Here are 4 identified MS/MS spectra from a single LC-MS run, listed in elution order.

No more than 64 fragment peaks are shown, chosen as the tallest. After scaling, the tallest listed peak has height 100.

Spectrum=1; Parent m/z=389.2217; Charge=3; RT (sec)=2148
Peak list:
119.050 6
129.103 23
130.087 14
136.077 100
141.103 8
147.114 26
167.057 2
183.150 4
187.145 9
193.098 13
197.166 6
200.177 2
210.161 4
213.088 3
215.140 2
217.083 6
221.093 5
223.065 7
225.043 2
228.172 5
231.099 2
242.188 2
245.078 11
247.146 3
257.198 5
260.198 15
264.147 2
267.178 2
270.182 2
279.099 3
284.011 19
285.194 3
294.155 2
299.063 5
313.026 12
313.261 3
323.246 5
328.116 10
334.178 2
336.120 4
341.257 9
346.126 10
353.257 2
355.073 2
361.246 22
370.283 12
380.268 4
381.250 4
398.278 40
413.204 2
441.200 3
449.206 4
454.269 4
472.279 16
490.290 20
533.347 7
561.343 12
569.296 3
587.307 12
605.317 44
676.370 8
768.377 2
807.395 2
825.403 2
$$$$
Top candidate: KVLGYDETIK
Reliability: 99%
Other contenders: n/a
Fragment annotation: 129.103 = y1-H2O | 130.087 = y1-NH3 | 136.077 = immonium Y | 147.114 = y1 | 187.145 = int(TI-CO) | 193.098 = int(GY-CO) | 200.177 = a2 | 210.161 = b2-H2O | 213.088 = int(ET-H2O) | 215.140 = int(TI) | 217.083 = int(DE-CO) | 221.093 = int(GY) | 228.172 = b2 | 231.099 = int(ET) | 242.188 = y2-H2O | 245.078 = int(DE) | 260.198 = y2 | 270.182 = int(VLG) | 279.099 = int(YD) | 294.155 = y5-H2O++ | 313.261 = a3 | 323.246 = b3-H2O | 328.116 = int(DET-H2O) | 334.178 = int(LGY) | 336.120 = int(GYD) | 341.257 = b3 | 346.126 = int(DET) | 361.246 = y3 | 370.283 = a4 | 380.268 = b4-H2O | 381.250 = b4-NH3 | 398.278 = b4 | 413.204 = y7++ | 449.206 = int(LGYD) | 472.279 = y4-H2O | 490.290 = y4 | 533.347 = a5 | 561.343 = b5 | 587.307 = y5-H2O | 605.317 = y5 | 676.370 = b6 | 768.377 = y6 | 807.395 = y7-H2O | 825.403 = y7

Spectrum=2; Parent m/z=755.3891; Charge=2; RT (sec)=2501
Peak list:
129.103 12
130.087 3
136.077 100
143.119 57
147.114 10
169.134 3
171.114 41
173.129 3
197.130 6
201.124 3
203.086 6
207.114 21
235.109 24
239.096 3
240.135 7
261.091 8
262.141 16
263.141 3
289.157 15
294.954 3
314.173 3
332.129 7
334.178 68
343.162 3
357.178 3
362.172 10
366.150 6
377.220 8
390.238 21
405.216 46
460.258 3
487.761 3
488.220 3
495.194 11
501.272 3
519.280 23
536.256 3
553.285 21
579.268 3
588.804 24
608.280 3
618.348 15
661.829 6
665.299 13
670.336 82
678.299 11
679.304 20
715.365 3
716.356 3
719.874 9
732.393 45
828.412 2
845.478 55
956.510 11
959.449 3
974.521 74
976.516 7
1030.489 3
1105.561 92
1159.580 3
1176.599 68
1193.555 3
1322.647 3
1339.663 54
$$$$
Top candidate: AVYAMEINVEKDK
Reliability: 99%
Other contenders: n/a
Fragment annotation: 129.103 = y1-H2O | 130.087 = y1-NH3 | 136.077 = immonium Y | 143.119 = a2 | 147.114 = y1 | 171.114 = b2 | 203.086 = int(AM) | 207.114 = int(YA-CO) | 235.109 = int(YA) | 261.091 = int(ME) | 262.141 = y2 | 263.141 = int(VY) | 332.129 = int(AME) | 334.178 = b3 | 343.162 = int(NVE) | 357.178 = int(EIN) | 366.150 = int(YAM) | 377.220 = a4 | 390.238 = y3 | 405.216 = b4 | 487.761 = y8++ | 488.220 = int(MEIN) | 495.194 = int(YAME) | 501.272 = y4-H2O | 519.280 = y4 | 536.256 = b5 | 553.285 = y9++ | 588.804 = y10++ | 618.348 = y5 | 665.299 = b6 | 670.336 = y11++ | 715.365 = y6-NH3 | 719.874 = y12++ | 732.393 = y6 | 845.478 = y7 | 956.510 = y8-H2O | 974.521 = y8 | 1105.561 = y9 | 1159.580 = y10-NH3 | 1176.599 = y10 | 1322.647 = y11-NH3 | 1339.663 = y11

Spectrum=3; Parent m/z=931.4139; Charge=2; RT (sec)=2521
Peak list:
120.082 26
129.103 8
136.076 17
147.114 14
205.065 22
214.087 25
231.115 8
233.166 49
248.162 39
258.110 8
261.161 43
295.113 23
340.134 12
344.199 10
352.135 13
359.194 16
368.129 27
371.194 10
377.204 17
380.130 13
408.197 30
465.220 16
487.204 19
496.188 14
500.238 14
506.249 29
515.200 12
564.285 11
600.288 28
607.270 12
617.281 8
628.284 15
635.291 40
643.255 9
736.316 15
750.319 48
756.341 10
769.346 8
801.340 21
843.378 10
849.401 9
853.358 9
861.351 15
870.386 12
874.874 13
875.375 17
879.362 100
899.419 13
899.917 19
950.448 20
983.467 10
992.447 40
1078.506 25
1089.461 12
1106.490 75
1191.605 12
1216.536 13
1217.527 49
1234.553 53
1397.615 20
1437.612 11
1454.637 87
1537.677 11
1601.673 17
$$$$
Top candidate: IFM[Oxidation]GYQNIEDEEETK
Reliability: 99%
Other contenders: n/a
Fragment annotation: 120.082 = immonium F | 129.103 = y1-H2O | 136.076 = immonium Y | 147.114 = y1 | 205.065 = int(M[Oxidation]G) | 233.166 = a2 | 248.162 = y2 | 261.161 = b2 | 295.113 = int(FM[Oxidation]) | 344.199 = b3-CH4SO | 352.135 = int(FM[Oxidation]G) | 359.194 = y3-H2O | 368.129 = int(M[Oxidation]GY) | 377.204 = y3 | 408.197 = b3 | 465.220 = b4 | 487.204 = int(IEDE) | 496.188 = int(M[Oxidation]GYQ) | 506.249 = y4 | 515.200 = int(FM[Oxidation]GY) | 564.285 = b5-CH4SO | 600.288 = a5 | 617.281 = y5-H2O | 628.284 = b5 | 635.291 = y5 | 750.319 = y6 | 756.341 = b6 | 769.346 = y13-CH4SO++ | 801.340 = y13++ | 853.358 = b7-NH3 | 861.351 = y7-H2O | 870.386 = b7 | 874.874 = y14++ | 875.375 = y14++ iso1 | 879.362 = y7 | 899.419 = precursor-CH4SO++ | 899.917 = precursor-CH4SO++ iso1 | 983.467 = b8 | 992.447 = y8 | 1089.461 = y9-NH3 | 1106.490 = y9 | 1216.536 = y10-H2O | 1217.527 = y10-NH3 | 1234.553 = y10 | 1397.615 = y11 | 1437.612 = y12-NH3 | 1454.637 = y12 | 1537.677 = y13-CH4SO | 1601.673 = y13

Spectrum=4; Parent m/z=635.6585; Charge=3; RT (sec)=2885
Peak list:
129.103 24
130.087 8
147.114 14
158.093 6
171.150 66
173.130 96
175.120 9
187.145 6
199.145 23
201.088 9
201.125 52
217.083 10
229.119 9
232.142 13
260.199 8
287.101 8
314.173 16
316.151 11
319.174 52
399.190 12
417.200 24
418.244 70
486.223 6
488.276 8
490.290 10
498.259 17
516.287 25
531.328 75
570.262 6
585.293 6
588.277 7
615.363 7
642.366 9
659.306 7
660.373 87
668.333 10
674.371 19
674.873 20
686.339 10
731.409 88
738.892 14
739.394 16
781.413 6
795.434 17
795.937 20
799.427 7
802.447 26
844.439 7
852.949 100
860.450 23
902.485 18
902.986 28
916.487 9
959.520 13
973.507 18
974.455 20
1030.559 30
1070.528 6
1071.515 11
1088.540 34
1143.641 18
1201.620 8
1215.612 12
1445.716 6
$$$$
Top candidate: TVTDVSTIDGNAAELVSGR
Reliability: 99%
Other contenders: n/a
Fragment annotation: 158.093 = y1-NH3 | 173.130 = a2 | 175.120 = y1 | 201.088 = int(AE) | 201.125 = b2 | 217.083 = int(TD) | 229.119 = int(ID) | 232.142 = y2 | 287.101 = int(DGN) | 314.173 = int(AEL) | 316.151 = int(VTD) | 319.174 = y3 | 399.190 = b4-H2O | 417.200 = b4 | 418.244 = y4 | 498.259 = b5-H2O | 531.328 = y5 | 585.293 = b6-H2O | 642.366 = y6-H2O | 660.373 = y6 | 686.339 = b7-H2O | 731.409 = y7 | 799.427 = b8-H2O | 802.447 = y8 | 916.487 = y9 | 973.507 = y10 | 1070.528 = y11-H2O | 1071.515 = y11-NH3 | 1088.540 = y11 | 1201.620 = y12

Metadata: This sample is of Homo sapiens origin. Fragmented using HCD.